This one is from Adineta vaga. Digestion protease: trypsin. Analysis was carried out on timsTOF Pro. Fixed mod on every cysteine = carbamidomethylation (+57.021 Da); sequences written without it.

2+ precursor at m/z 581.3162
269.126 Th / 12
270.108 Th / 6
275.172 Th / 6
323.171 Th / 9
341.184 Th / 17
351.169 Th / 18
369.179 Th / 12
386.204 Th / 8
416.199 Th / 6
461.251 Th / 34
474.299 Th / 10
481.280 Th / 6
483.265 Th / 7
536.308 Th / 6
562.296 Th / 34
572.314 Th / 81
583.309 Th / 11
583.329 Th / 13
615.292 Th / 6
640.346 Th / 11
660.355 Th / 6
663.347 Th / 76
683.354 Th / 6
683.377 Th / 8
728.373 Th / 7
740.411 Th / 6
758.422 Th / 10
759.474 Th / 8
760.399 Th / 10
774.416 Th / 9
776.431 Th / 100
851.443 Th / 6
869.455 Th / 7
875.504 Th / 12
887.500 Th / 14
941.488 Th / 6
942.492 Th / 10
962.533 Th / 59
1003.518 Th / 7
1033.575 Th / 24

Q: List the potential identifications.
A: QASVLTTWAGK
Certainty: 0.99

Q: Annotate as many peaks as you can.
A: 269.126 (b3-H2O), 270.108 (b3-NH3), 275.172 (y3), 323.171 (y6-H2O 2+), 369.179 (b4-NH3), 386.204 (b4), 461.251 (y4), 481.280 (b5-H2O), 562.296 (y5), 572.314 (p-H2O 2+), 583.309 (b6-NH3), 663.347 (y6), 683.377 (b7-H2O), 758.422 (y7-H2O), 776.431 (y7), 869.455 (b8-H2O), 875.504 (y8), 962.533 (y9), 1033.575 (y10)

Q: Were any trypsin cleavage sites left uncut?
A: No site was missed.

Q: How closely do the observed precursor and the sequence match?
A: Calc. m/z 581.3168, error -1.0 ppm.

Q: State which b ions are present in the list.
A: b4.